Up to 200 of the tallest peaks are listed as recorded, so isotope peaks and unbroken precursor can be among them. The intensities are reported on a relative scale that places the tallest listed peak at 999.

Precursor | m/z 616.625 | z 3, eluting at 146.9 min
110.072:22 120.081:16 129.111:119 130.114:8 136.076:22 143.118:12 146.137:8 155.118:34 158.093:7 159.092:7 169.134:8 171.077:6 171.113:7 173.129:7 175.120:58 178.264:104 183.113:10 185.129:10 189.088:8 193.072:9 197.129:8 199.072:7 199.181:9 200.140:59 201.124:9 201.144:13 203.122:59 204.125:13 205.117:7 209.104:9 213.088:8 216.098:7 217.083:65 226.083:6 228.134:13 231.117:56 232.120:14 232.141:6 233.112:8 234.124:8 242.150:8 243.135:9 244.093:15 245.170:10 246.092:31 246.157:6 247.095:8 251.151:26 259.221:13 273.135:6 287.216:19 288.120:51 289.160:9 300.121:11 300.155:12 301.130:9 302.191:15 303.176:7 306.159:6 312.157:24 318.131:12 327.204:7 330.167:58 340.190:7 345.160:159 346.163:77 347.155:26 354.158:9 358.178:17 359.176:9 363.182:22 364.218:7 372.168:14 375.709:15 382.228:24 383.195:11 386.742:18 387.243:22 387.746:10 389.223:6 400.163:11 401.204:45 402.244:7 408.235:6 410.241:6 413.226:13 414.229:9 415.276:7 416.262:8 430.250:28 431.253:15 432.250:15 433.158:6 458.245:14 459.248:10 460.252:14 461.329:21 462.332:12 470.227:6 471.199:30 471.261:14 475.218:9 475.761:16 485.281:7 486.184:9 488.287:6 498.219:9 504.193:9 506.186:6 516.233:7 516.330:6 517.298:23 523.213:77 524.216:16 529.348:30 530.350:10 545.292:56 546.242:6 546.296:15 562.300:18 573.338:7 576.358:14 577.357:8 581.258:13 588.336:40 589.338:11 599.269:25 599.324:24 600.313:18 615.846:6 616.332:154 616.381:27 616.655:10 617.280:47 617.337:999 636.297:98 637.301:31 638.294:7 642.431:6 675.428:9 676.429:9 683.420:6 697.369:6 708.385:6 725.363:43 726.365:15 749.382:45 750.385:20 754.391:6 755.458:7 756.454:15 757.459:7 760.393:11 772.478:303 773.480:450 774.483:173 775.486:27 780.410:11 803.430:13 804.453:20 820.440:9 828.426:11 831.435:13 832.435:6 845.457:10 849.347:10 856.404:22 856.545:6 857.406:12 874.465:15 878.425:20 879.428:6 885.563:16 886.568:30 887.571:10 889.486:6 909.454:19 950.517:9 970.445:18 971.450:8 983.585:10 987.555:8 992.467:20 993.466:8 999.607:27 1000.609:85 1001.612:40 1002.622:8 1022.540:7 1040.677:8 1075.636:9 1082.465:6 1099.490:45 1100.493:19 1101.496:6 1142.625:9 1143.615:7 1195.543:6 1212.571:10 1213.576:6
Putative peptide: LHPDVYMNELLC(+57.02)GMR
Estimated confidence: high
Mods: carbamidomethylation on C12
Formula: C79H126N22O23S3
Monoisotopic mass: 1846.8528 Da
Backbone bonds with an ion: 11 of 14
Assignments:
- 110.072: imm(H)
- 136.076: imm(Y)
- 158.093: y1-NH3
- 175.120: y1
- 251.151: b2
- 306.159: y2
- 363.182: y3
- 506.186: y4-NH3
- 523.213: y4
- 524.216: y4 13C
- 562.300: b5
- 636.297: y5
- 637.301: y5 13C
- 697.369: a6
- 725.363: b6
- 726.365: b6 13C
- 749.382: y6
- 750.385: y6 13C
- 856.404: b7
- 857.406: b7 13C
- 878.425: y7
- 879.428: y7 13C
- 970.445: b8
- 971.450: b8 13C
- 992.467: y8
- 993.466: y8 13C
- 1082.465: b9-NH3
- 1099.490: b9
- 1100.493: b9 13C
- 1101.496: b9 13C2
- 1195.543: b10-NH3
- 1212.571: b10
- 1213.576: b10 13C

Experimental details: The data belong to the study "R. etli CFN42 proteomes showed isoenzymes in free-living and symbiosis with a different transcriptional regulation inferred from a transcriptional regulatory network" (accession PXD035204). The sample originates from Rhizobium etli CFN 42. Proteolytic enzyme: trypsin. Acquisition: HCD on LTQ.